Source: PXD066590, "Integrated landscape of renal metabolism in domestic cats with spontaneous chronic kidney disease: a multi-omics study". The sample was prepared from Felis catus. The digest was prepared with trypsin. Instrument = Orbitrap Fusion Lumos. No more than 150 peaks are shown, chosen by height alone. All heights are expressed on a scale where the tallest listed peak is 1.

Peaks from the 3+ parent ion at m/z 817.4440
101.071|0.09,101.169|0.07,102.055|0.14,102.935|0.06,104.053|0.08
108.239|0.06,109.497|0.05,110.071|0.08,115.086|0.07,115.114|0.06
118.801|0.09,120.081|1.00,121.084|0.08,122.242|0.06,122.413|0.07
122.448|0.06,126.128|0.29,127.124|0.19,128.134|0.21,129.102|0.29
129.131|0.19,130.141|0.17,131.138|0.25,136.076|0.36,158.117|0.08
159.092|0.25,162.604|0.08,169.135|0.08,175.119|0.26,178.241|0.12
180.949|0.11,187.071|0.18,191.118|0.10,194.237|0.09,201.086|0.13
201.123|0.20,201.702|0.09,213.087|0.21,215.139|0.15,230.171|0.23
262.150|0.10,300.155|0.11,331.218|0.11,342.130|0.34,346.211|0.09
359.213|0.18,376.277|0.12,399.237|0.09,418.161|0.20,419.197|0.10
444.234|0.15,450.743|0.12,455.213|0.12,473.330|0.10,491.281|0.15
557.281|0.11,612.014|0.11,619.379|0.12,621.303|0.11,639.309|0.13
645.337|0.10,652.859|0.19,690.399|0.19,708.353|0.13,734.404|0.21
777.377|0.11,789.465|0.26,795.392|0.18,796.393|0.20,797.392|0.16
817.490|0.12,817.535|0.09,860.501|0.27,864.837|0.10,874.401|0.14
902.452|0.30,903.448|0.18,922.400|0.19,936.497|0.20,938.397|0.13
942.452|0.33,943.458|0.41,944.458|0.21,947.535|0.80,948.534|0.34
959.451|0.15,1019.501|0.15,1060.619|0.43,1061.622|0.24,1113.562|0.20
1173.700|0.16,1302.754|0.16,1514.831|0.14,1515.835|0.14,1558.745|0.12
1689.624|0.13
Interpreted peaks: 175.12 -> y1 +R; 690.40 -> y6; 789.47 -> y7 +V; 860.50 -> y8 +A; 947.54 -> y9 +S; 1060.62 -> y10 +L; 1173.70 -> y11 +L; 1302.75 -> y12 +E; 1514.83 -> y14 +PD; 619.38 -> b4; 734.40 -> b5 +D; 936.50 -> b7 +TT; 639.31 -> b10^2+ +PDE; 300.16 -> int TTP; 342.13 -> int PDE; 455.21 -> int PDEL; 102.06 -> imm. E; 104.05 -> imm. M; 120.08 -> imm. F; 230.17 -> cleaved tag; 126.13 -> tag reporter; 127.12 -> tag reporter; 128.13 -> tag reporter; 129.13 -> tag reporter; 130.14 -> tag reporter; 131.14 -> tag reporter; 121.08 -> imm. F 13C; 948.53 -> y9 13C; 1061.62 -> y10 13C; 1515.84 -> y14 13C
Call: GGFK(tmt)DTTPDELLSAVMTAVLR (high, 99%)
Modified residues: a TMT 6/10/11-plex tag on K4; Mass error: +0.5 ppm; Explained intensity: 45%; Cleavages seen: 11 of 20; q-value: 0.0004; Taxon: Felis catus; Residues the ladder does not order: G1-K4, P8-D9, M16-L20